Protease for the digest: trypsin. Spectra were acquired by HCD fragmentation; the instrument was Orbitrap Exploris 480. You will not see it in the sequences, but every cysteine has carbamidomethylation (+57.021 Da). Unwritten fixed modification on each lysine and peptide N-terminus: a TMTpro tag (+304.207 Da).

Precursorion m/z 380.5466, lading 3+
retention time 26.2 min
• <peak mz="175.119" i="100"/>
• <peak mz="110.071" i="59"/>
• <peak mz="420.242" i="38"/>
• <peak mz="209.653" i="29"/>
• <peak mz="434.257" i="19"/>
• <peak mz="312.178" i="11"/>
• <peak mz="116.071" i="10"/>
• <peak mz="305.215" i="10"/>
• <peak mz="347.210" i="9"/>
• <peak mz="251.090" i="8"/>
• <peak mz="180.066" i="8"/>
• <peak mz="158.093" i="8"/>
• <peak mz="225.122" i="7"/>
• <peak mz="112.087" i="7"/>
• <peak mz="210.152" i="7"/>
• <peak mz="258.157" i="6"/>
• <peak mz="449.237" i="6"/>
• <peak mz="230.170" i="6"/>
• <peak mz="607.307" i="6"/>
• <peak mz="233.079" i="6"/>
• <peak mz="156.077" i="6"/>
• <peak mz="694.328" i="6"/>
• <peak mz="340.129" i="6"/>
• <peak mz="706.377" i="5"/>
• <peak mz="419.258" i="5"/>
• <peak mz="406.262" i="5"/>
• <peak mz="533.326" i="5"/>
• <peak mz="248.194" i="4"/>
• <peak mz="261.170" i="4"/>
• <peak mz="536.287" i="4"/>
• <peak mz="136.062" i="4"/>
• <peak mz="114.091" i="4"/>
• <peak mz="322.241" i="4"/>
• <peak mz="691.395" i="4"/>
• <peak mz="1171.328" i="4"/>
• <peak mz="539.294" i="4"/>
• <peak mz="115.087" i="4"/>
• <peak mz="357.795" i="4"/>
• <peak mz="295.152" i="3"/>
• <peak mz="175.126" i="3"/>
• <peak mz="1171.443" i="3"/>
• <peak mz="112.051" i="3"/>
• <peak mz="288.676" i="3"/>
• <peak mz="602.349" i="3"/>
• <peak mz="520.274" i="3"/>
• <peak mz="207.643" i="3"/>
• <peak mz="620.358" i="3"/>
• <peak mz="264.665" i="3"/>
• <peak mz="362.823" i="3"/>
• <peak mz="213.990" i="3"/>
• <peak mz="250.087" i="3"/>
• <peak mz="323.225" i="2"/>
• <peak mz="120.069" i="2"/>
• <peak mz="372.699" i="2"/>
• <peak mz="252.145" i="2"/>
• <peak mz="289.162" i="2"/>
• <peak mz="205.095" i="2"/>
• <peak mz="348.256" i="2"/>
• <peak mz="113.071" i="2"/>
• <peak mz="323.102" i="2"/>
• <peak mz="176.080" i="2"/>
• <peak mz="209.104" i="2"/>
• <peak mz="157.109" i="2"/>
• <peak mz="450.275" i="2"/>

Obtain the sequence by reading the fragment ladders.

Precursor at m/z 380.5466 and 3+, hence neutral mass 1138.618 Da.

With water plus a proton (19.018) as the starting point, the y ladder from the C-terminus reads:
y1 175.119: +156.101 = R
y2 312.178: +137.059 = H
y3 449.237: +137.059 = H
y4 520.274: +71.037 = A
y5 607.307: +87.033 = S
y6 706.377: +99.070 = V
Step from the last y ion to MH+: 433.25 = E with the terminal +304.21

b ions, from the N-terminus, starting at a proton (1.007):
b1 434.257: +433.250 = E with the terminal +304.21
b2 533.326: +99.069 = V
b3 620.358: +87.032 = S
b4 691.395: +71.037 = A
What is left from the last b ion to MH+ less water: 430.22 = an unread stretch

The peptide assignment is EVSAHHR, for which the calculated mass is 1138.617 Da.

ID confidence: confident
Fragment ions: {"y1 +R": 175.119, "y2 +H": 312.178, "y3 +H": 449.237, "y3²⁺": 225.122, "y4 +A": 520.274, "y5 +S": 607.307, "y6 +V": 706.377, "b1 +E": 434.257, "b2 +V": 533.326, "b3 +S": 620.358, "b4 +A": 691.395, "y1-H2O": 157.109, "y1-NH3": 158.093, "y2-NH3": 295.152, "b3-H2O": 602.349, "a1": 406.262, "int AH": 209.104, "imm. H": 110.071, "imm. R-NH3": 112.087, "tag ion": 305.215}